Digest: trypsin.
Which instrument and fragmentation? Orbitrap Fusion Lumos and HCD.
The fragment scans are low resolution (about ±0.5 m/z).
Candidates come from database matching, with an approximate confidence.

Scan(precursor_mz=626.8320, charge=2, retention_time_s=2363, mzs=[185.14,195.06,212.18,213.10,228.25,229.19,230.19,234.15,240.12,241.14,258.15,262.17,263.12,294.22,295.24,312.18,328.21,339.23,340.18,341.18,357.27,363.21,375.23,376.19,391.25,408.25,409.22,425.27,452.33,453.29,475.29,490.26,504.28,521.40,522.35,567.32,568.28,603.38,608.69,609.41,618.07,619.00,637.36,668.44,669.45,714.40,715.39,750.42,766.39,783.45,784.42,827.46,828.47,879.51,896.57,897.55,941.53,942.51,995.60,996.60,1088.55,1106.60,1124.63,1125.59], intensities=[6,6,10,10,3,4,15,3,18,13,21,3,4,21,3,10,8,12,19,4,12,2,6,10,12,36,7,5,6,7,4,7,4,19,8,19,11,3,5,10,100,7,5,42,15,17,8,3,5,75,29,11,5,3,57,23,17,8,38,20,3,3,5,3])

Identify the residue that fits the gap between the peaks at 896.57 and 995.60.
The gap equals 99.03 and corresponds to valine (V), which has a residue mass of 99.07.

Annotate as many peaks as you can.
294.22	y2
408.25	y3
521.40	y4
668.44	y5
783.45	y6
896.57	y7
995.60	y8
1124.63	y9
258.15	b2
357.27	b3
391.25	y3-NH3
504.28	y4-NH3
766.39	y6-NH3
879.51	y7-NH3
240.12	b2-H2O
339.23	b3-H2O
340.18	b3-NH3
452.33	b4-H2O
453.29	b4-NH3
567.32	b5-H2O
714.40	b6-H2O
827.46	b7-H2O
941.53	b8-H2O
1088.55	b9-H2O
230.19	a2
618.07	p-H2O(2+)
409.22	y3 iso1
522.35	y4 iso1
669.45	y5 iso1
784.42	y6 iso1
897.55	y7 iso1
996.60	y8 iso1
1125.59	y9 iso1

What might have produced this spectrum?
QEVLDFINFK
Est. probability: 0.99

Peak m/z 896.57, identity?
The signal at m/z 896.57 corresponds to y7, namely the last 7 residues (LDFINFK), charge 1+.

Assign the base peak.
At m/z 618.07: p-H2O(2+), corresponding to the whole peptide after loss of water.